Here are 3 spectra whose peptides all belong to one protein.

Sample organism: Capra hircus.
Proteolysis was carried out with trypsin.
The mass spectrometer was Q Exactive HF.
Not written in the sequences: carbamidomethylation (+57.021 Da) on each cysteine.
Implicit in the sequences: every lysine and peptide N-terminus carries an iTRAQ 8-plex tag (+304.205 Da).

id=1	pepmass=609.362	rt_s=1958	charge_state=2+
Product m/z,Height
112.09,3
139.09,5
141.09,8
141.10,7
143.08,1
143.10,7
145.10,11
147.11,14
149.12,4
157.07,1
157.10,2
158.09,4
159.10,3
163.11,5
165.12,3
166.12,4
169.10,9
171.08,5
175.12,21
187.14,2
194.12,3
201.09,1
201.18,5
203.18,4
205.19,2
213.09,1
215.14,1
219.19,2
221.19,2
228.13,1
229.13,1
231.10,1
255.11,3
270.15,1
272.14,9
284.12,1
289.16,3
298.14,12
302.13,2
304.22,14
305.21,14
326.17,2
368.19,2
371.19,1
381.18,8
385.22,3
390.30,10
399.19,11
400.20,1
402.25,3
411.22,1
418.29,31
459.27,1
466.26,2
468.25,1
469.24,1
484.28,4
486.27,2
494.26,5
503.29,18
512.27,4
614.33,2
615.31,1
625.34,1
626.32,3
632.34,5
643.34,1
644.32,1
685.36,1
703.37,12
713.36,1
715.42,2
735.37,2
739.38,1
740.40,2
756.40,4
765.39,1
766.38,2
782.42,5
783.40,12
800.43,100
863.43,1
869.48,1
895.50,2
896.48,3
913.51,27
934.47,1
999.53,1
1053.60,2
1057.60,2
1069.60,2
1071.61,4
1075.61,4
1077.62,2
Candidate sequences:
* IPAETLNR: 0.99
Peak labels: 112.09 Imm-R-NH3 | 141.10 int PA-CO | 158.09 y1-NH3 | 169.10 int PA | 175.12 y1 | 187.14 int TL-CO | 201.09 int AE | 213.09 int ET-H2O | 215.14 int TL | 228.13 int LN | 231.10 int ET | 272.14 y2-NH3 | 284.12 int AET-H2O | 289.16 y2 | 298.14 int PAE | 302.13 int AET | 385.22 y3-NH3 | 390.30 a1 | 399.19 int PAET | 402.25 y3 | 418.29 b1 | 486.27 y4-NH3 | 503.29 y4 | 512.27 int PAETL | 614.33 y5-H2O | 615.31 y5-NH3 | 626.32 int PAETLN | 632.34 y5 | 685.36 y6-H2O | 703.37 y6 | 782.42 y7-H2O | 783.40 y7-NH3 | 800.43 y7

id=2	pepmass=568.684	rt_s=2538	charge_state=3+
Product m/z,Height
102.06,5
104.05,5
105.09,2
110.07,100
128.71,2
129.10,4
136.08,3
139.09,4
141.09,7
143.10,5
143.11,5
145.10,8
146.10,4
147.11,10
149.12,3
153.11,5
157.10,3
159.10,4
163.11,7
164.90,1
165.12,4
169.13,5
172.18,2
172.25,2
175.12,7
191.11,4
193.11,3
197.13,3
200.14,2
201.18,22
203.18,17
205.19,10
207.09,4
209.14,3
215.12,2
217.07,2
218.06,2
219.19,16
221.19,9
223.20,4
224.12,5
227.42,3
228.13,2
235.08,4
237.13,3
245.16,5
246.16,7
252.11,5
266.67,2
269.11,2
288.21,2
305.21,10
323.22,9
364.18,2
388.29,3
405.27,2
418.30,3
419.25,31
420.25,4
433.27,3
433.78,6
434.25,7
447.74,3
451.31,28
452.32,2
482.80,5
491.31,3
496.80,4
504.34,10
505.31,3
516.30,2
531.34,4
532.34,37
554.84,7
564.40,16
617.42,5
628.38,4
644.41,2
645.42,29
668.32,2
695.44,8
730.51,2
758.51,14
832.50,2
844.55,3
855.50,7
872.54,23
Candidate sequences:
* NLLLNHMIK: 0.99
Peak labels: 104.05 Imm-M | 110.07 Imm-H | 200.14 int LN-CO | 228.13 int LN | 252.11 int NH | 269.11 int HM | 305.21 intact tag | 419.25 b1 | 451.31 y1 | 496.80 b6-NH3²⁺ | 504.34 a2 | 505.31 b6²⁺ | 532.34 b2 | 564.40 y2 | 617.42 a3 | 645.42 b3 | 695.44 y3 | 730.51 a4 | 758.51 b4 | 832.50 y4 | 844.55 a5 | 872.54 b5

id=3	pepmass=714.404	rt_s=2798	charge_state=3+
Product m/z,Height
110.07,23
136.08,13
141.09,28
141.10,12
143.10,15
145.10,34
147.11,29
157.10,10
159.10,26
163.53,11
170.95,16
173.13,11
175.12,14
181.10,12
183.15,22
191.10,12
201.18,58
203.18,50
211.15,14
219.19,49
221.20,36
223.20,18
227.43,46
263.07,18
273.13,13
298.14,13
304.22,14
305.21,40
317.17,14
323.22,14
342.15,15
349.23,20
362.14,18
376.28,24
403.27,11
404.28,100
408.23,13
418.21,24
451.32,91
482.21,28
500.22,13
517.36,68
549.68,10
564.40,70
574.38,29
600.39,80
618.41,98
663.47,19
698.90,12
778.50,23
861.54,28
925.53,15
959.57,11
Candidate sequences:
* VLTPPM[Oxidation]GTVM[Oxidation]DVLK: 0.99
Peak labels: 342.15 int PPM[Oxidation] | 362.14 int VM[Oxidation]D | 376.28 a1 | 404.28 b1 | 451.32 y1 | 500.22 int PPM[Oxidation]GT | 517.36 b2 | 564.40 y2 | 600.39 b3-H2O | 618.41 b3 | 663.47 y3 | 778.50 y4 | 861.54 y5-CH4SO | 925.53 y5

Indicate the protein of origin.
Transforming growth factor-beta-induced protein ig-h3 (TGFBI, A0A452DR78).

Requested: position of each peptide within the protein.
IPAETLNR (288-295), NLLLNHMIK (433-441), VLTPPMGTVMDVLK (497-510).

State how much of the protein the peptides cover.
31 out of 683 residues (5%).